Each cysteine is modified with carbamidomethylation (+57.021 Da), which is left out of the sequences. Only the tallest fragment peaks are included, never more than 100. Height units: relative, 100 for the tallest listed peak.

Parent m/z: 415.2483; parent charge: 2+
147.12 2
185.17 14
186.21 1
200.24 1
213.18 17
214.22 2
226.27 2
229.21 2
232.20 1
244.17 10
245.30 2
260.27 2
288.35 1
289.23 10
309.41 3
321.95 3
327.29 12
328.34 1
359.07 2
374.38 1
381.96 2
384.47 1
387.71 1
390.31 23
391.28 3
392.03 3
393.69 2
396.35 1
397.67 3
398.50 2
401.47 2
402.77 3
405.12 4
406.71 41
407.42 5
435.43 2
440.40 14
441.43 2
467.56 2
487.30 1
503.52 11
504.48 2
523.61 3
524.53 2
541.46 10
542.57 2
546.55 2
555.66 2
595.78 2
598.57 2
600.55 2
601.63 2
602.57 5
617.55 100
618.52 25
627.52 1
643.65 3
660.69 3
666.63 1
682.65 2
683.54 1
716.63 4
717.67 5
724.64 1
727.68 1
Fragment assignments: 289.23 = y3+ | 390.31 = y4+ | 503.52 = y5+ | 617.55 = y6+ | 716.63 = y7+ | 213.18 = b2+ | 327.29 = b3+ | 440.40 = b4+ | 541.46 = b5+ | 185.17 = a2+ | 406.71 = parent-H2O++ | 391.28 = y4+ iso1 | 441.43 = b4+ iso1 | 504.48 = y5+ iso1 | 542.57 = b5+ iso1 | 618.52 = y6+ iso1
Assignment: IVNITGGR
Chance of being right: 99%
Mods: none
Chemical formula: C35H64N12O11
Precursor mass error: +0.4 ppm
Share of listed intensity explained: 73%
Bond coverage: 5 of 7
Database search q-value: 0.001
From protein: Cell division protein FtsZ (ftsZ, A0AAE2EJT1)
Location: 257-264
Observed mass: 828.482 Da
Termini: one end was not made by the enzyme
Stretches of unproven order: G6-R8

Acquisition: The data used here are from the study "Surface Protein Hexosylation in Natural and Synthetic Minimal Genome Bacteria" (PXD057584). Species listed for the study: Mycoplasmoides genitalium G37 and Mycoplasma mycoides subsp. capri str. GM12. The sample: strain: JCVI-Syn3A; material: membrane-enriched cell fraction; genotype: synthetic minimal genome; medium: SP4 medium with 3 mg/mL maltose; time: stationary phase; extract: trypsin/Lys-C digest, C18 cleanup. Enzyme: trypsin. The measurements were made on LTQ Orbitrap Velos Pro. The fragment scans are low resolution (about ±0.5 m/z).